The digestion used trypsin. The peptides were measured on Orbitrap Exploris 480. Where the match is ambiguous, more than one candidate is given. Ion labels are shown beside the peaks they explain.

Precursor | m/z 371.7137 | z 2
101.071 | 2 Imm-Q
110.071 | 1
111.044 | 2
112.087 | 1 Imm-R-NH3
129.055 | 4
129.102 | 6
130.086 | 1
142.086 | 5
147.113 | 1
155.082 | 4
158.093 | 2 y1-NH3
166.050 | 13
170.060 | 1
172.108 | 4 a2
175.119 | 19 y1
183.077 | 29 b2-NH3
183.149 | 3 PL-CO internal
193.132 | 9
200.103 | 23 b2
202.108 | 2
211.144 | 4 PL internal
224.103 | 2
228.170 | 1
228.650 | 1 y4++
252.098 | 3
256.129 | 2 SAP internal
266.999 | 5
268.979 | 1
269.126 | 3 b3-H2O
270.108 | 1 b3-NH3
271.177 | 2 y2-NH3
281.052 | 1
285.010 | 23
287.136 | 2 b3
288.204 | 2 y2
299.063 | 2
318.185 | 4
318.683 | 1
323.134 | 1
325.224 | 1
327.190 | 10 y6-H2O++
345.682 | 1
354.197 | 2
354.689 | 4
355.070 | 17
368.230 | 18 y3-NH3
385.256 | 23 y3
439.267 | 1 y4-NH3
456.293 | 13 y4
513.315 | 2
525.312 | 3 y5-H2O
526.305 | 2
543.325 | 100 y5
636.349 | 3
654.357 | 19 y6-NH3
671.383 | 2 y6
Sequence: AQSAPLR (confidence 0.99)
Modifications: none | Chemical formula: C31H55N11O10 | Monoisotopic mass: 741.4133 Da | Precursor mass error: -0.7 ppm | Observed mass: 741.413 Da | Order taken from the database: none